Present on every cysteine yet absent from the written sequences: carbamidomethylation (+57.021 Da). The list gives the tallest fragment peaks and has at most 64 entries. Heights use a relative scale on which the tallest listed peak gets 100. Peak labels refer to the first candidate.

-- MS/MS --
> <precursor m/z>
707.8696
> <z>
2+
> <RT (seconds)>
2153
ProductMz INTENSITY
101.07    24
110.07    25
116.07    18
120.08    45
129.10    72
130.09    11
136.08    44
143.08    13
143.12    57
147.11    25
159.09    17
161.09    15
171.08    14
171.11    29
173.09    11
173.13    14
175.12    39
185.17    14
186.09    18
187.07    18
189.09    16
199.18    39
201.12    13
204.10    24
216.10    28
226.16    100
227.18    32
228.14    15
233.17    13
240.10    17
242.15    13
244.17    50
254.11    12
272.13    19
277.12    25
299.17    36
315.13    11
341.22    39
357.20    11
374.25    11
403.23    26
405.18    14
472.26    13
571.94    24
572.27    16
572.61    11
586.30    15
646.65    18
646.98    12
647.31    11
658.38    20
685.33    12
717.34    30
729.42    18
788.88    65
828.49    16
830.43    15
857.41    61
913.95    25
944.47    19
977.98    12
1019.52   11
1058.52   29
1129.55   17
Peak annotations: 147.11 -> y1 | 658.38 -> y6 | 729.42 -> y7 | 828.49 -> y8 | 216.10 -> b2 | 129.10 -> y1-H2O | 130.09 -> y1-NH3 | 101.07 -> Imm-Q | 159.09 -> Imm-W
Putative IDs: {"SQWNAVAPAEITK": "90%"}
Mods: none
Molecular formula: C63H99N17O20
Theoretical neutral mass: 1413.7252 Da
Explained intensity: 15%
Bonds covered: 5 of 12
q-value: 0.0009
Neutral mass: 1413.725 Da

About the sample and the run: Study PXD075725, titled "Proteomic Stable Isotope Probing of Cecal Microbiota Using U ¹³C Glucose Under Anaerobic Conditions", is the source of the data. Sample conditions: organism: mouse cecal microbiota; treatment: 100% U-13C glucose labelling; medium: deoxygenated M9 medium with 0.3 g/L sodium thioglycolate; setting: anaerobic incubation. Cleavage enzyme: trypsin. Precursors were fragmented using HCD; instrument: Orbitrap Fusion Lumos.